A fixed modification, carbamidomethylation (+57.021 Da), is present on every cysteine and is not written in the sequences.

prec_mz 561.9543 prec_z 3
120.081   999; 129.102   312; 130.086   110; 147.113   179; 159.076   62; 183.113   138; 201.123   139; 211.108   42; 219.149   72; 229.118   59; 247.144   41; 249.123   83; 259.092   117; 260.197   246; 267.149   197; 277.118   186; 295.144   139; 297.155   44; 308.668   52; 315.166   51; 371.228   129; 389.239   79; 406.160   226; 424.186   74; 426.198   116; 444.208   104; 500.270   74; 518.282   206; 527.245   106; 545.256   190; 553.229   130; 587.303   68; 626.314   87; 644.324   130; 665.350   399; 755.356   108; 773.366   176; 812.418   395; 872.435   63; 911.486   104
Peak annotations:
147.113 → y1 +K
260.197 → y2 +I
389.239 → y3 +E
518.282 → y4 +E
665.350 → y5 +F
812.418 → y6 +F
911.486 → y7 +V
315.166 → b3 +DAK
444.208 → b4 +E
545.256 → b5 +T
644.324 → b6 +V
773.366 → b7 +E
872.435 → b8 +V
129.102 → y1-H2O
130.086 → y1-NH3
371.228 → y3-H2O
500.270 → y4-H2O
297.155 → b3-H2O
426.198 → b4-H2O
527.245 → b5-H2O
626.314 → b6-H2O
755.356 → b7-H2O
159.076 → a2
183.113 → int(TV-H2O)
201.123 → int(TV)
211.108 → int(VE-H2O)
219.149 → int(VF-CO)
229.118 → int(VE)
247.144 → int(VF)
249.123 → int(FE-CO)
259.092 → int(EE)
267.149 → int(FF-CO)
277.118 → int(FE)
295.144 → int(FF)
406.160 → int(FEE)
424.186 → int(FFE)
553.229 → int(FFEE)
120.081 → imm(F)
Peptide: DAKETVEVFFEEIK (0.99)
Elemental formula: C77H118N16O26 | Error: +0.4 ppm | Share of listed intensity explained: 98% | Taxon: Aliivibrio salmonicida | Order not fixed by the main ion series: D1-K3

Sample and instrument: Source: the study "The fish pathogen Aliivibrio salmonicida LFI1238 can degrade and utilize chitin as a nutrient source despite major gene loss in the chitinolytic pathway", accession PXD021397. organism=Aliivibrio salmonicida LFI1238. Peptides were produced with trypsin as the protease. The instrument was Q Exactive, and the fragmentation method was HCD.